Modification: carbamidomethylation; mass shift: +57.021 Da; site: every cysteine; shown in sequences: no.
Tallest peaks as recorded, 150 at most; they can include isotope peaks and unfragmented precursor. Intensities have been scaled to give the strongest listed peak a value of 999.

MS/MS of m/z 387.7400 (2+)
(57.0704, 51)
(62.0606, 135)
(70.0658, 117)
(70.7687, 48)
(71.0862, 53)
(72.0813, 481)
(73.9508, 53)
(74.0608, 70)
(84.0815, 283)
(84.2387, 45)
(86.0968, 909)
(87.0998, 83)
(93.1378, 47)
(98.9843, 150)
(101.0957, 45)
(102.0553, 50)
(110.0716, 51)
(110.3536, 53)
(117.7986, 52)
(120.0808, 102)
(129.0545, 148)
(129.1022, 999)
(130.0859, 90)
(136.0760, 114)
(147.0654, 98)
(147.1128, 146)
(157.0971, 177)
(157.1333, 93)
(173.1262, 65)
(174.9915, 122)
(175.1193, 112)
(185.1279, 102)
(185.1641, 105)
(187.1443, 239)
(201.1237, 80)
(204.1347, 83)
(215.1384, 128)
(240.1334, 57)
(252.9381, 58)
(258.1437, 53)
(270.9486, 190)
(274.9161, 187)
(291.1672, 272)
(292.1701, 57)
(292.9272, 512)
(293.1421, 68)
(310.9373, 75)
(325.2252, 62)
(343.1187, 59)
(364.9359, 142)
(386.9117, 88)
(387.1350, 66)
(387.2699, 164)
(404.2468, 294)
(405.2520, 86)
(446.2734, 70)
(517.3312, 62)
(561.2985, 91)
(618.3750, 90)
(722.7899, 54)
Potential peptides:
- GVTILSGK (high)
Chemical formula: C34H63N9O11
Mass error: +1.0 ppm
Cleavages seen: 6 of 7
Protein match: Efflux transporter (BATR1942_17385, A0ABM5M2E5)
Neutral mass: 773.465 Da
Interpreted peaks: 147.1128 -> y1+, 204.1347 -> y2+, 291.1672 -> y3+, 404.2468 -> y4+, 517.3312 -> y5+, 618.3750 -> y6+, 157.0971 -> b2+, 258.1437 -> b3+, 130.0859 -> y1-NH3+, 240.1334 -> b3-H2O+, 129.1022 -> a2+, 173.1262 -> int(VT-CO), 187.1443 -> int(TI-CO), 201.1237 -> int(VT), 215.1384 -> int(TI), 72.0813 -> immonium V, 74.0608 -> immonium T, 84.0815 -> immonium K-NH3, 86.0968 -> immonium L/I, 87.0998 -> immonium L/I M+1, 292.1701 -> y3+ M+1, 405.2520 -> y4+ M+1

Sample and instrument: Sample organism: Bacillus atrophaeus ATCC 9372. The enzyme used for digestion was trypsin. The peptides were measured on Q Exactive HF.